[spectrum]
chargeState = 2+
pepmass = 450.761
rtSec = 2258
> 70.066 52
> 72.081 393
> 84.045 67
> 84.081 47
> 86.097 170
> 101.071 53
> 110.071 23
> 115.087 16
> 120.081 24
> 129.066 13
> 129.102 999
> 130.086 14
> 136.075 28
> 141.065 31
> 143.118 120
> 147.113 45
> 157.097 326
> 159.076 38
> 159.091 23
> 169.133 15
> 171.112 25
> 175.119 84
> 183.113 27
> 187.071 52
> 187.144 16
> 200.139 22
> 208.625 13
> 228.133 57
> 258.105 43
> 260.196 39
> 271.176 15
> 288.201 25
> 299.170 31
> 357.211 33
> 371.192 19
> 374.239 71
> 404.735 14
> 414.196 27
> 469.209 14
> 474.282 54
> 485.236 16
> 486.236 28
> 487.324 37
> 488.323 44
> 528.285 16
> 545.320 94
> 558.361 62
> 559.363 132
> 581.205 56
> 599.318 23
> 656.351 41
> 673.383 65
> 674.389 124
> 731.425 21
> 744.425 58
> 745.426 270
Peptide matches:
- GVADALNLK - 99%
Molecular formula: C39H69N11O13
Monoisotopic mass: 899.5076 Da
Bond coverage: 7 of 8
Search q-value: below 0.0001
Taxon: Amycolatopsis mediterranei
Neutral mass: 899.507 Da
Order taken from the database: G1-V2
Peak identities: 72.081 -> imm. V | 84.081 -> imm. K-NH3 | 86.097 -> imm. L/I | 129.102 -> a2 | 130.086 -> y1-NH3 | 143.118 -> int VA-CO | 147.113 -> y1 | 157.097 -> b2 | 159.076 -> int AD-CO | 171.112 -> int VA | 187.071 -> int AD | 200.139 -> a3 | 228.133 -> b3 | 260.196 -> y2 | 299.170 -> int ALN | 357.211 -> y3-NH3 | 371.192 -> int ADAL | 374.239 -> y3 | 414.196 -> b5 | 487.324 -> y4 | 558.361 -> y5 | 656.351 -> y6-NH3 | 673.383 -> y6 | 744.425 -> y7

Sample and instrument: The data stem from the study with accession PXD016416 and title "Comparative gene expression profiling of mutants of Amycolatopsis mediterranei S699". This sample is of Amycolatopsis mediterranei S699 origin. Sample conditions: material: cells. Peptides were produced with trypsin as the protease. Measurements were performed with Q Exactive as the instrument.